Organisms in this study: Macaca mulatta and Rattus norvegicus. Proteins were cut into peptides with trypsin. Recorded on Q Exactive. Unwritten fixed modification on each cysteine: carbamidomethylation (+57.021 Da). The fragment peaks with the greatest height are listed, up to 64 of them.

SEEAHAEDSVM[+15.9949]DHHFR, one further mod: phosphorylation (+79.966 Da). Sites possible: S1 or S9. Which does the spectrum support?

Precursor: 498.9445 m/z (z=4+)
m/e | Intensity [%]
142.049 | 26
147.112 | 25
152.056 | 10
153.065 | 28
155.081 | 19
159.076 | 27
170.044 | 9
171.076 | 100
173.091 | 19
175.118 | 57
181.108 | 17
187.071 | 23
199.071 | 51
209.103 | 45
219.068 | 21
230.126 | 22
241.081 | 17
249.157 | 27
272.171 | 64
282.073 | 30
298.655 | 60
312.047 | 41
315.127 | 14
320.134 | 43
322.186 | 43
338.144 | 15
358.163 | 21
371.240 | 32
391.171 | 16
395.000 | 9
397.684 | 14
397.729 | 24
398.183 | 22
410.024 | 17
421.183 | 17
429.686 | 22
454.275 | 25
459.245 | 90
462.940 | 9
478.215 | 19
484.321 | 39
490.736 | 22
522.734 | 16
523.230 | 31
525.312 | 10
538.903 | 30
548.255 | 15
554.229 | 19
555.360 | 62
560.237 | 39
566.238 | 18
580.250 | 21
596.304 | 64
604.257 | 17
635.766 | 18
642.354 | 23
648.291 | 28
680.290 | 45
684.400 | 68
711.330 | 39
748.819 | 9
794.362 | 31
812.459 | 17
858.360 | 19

It is on S1, making the peptide S[+79.9663]EEAHAEDSVM[+15.9949]DHHFR. A modification at S1 accounts for y13³⁺ at 523.230, y9²⁺ at 580.250 and y11²⁺ at 680.290, whereas one at S9 does not.

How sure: 99%
Fragment assignments: 175.118 y1 | 199.071 b2-H3PO4 | 230.126 y3²⁺ | 298.655 y4²⁺ | 320.134 internal EAH-H2O | 322.186 y2 | 338.144 internal EAH | 397.684 y6-CH4SO²⁺ | 429.686 y6²⁺ | 459.245 y3 | 490.736 y8-CH4SO²⁺ | 522.734 y8²⁺ | 523.230 y13³⁺ | 566.238 y14³⁺ | 580.250 y9²⁺ | 596.304 y4 | 635.766 y10-H2O²⁺ | 648.291 y11-CH4SO²⁺ | 680.290 y11²⁺ | 711.330 y5 | 748.819 y12²⁺ | 794.362 y6-CH4SO | 858.360 y6